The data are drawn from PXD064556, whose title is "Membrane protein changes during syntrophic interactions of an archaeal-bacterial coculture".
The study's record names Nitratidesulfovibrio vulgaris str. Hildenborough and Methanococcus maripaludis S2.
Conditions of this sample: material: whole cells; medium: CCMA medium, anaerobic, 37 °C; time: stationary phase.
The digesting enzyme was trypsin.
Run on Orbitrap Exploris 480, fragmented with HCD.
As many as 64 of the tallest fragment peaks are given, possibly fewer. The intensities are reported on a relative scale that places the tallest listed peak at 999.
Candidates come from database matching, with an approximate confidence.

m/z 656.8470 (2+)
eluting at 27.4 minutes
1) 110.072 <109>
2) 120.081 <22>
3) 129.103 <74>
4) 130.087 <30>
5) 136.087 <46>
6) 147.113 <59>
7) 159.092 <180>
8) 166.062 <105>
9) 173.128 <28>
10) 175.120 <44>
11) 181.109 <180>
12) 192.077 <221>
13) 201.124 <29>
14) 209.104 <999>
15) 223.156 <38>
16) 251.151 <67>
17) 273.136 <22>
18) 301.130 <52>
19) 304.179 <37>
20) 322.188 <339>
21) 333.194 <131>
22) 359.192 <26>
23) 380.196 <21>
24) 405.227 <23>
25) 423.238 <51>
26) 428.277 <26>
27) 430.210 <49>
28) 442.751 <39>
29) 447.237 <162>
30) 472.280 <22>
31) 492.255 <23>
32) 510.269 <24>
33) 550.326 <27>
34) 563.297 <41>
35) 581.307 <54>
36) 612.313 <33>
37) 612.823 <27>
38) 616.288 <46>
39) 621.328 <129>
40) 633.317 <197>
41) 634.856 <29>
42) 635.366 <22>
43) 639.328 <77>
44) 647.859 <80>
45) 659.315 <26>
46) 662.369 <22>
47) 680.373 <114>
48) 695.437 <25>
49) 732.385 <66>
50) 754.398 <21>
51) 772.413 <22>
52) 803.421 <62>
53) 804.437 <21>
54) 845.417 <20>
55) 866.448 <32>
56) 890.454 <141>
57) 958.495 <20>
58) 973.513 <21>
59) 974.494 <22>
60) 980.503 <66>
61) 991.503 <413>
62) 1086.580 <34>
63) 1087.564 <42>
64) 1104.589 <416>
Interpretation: AHLTSAVWNWK, 99%
Modified residues: none
Chemical formula: C62H89N17O15
Matched intensity: 81%
Backbone bonds with an ion: 10 of 10
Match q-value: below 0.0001
Observed mass: 1311.679 Da
Residues whose order the peaks leave open: none
Ions assigned:
1) 110.072 <109> (imm. H)
2) 120.081 <22> (unknown)
3) 129.103 <74> (y1-H2O)
4) 130.087 <30> (y1-NH3)
5) 136.087 <46> (unknown)
6) 147.113 <59> (y1)
7) 159.092 <180> (imm. W)
8) 166.062 <105> (unknown)
9) 173.128 <28> (unknown)
10) 175.120 <44> (unknown)
11) 181.109 <180> (a2)
12) 192.077 <221> (unknown)
13) 201.124 <29> (unknown)
14) 209.104 <999> (b2)
15) 223.156 <38> (internal-HL-CO)
16) 251.151 <67> (internal-HL)
17) 273.136 <22> (internal-WN-CO)
18) 301.130 <52> (internal-WN)
19) 304.179 <37> (b3-H2O)
20) 322.188 <339> (b3)
21) 333.194 <131> (y2)
22) 359.192 <26> (internal-TSAV)
23) 380.196 <21> (unknown)
24) 405.227 <23> (b4-H2O)
25) 423.238 <51> (b4)
26) 428.277 <26> (unknown)
27) 430.210 <49> (y3-NH3)
28) 442.751 <39> (unknown)
29) 447.237 <162> (y3)
30) 472.280 <22> (unknown)
31) 492.255 <23> (b5-H2O)
32) 510.269 <24> (b5)
33) 550.326 <27> (unknown)
34) 563.297 <41> (b6-H2O)
35) 581.307 <54> (b6)
36) 612.313 <33> (unknown)
37) 612.823 <27> (unknown)
38) 616.288 <46> (y4-NH3)
39) 621.328 <129> (y10(2+))
40) 633.317 <197> (y4)
41) 634.856 <29> (unknown)
42) 635.366 <22> (unknown)
43) 639.328 <77> (unknown)
44) 647.859 <80> (unknown)
45) 659.315 <26> (unknown)
46) 662.369 <22> (b7-H2O)
47) 680.373 <114> (b7)
48) 695.437 <25> (unknown)
49) 732.385 <66> (y5)
50) 754.398 <21> (unknown)
51) 772.413 <22> (unknown)
52) 803.421 <62> (y6)
53) 804.437 <21> (unknown)
54) 845.417 <20> (unknown)
55) 866.448 <32> (b8)
56) 890.454 <141> (y7)
57) 958.495 <20> (unknown)
58) 973.513 <21> (unknown)
59) 974.494 <22> (unknown)
60) 980.503 <66> (b9)
61) 991.503 <413> (y8)
62) 1086.580 <34> (y9-H2O)
63) 1087.564 <42> (y9-NH3)
64) 1104.589 <416> (y9)